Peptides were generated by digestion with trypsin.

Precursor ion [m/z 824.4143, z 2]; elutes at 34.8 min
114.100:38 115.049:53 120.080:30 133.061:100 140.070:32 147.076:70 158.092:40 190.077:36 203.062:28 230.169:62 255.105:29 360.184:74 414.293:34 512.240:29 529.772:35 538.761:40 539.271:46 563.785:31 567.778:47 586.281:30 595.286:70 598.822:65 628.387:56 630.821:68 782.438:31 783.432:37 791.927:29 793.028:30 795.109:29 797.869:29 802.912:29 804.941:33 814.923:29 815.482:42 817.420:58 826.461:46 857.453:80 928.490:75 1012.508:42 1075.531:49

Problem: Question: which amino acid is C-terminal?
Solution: N, that is, asparagine.

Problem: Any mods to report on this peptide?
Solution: Yes, the following: a TMT 6/10/11-plex tag on the N-terminus and oxidation on M8.

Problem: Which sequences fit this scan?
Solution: (tmt)-LADVNDAM(ox)GGVIGGN
Probability correct: 0.99

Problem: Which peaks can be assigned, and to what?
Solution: 115.05 [y1-H2O]; 133.06 [y1]; 230.17 [whole tag]; 360.18 [y4]; 414.29 [b2]; 628.39 [b4]; 857.45 [b6]; 928.49 [b7]; 1075.53 [b8]

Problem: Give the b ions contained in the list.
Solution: b2, b4, b6, b7 and b8.

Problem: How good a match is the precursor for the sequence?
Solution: That is an error of +0.2 ppm, since the calculated m/z is 824.4141.

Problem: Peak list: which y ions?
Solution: y1 and y4.

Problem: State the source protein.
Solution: Golgi SNAP receptor complex member 1-2 (HaLaN_18005, A0A699ZQZ5, Haematococcus lacustris), residues 97 to 111.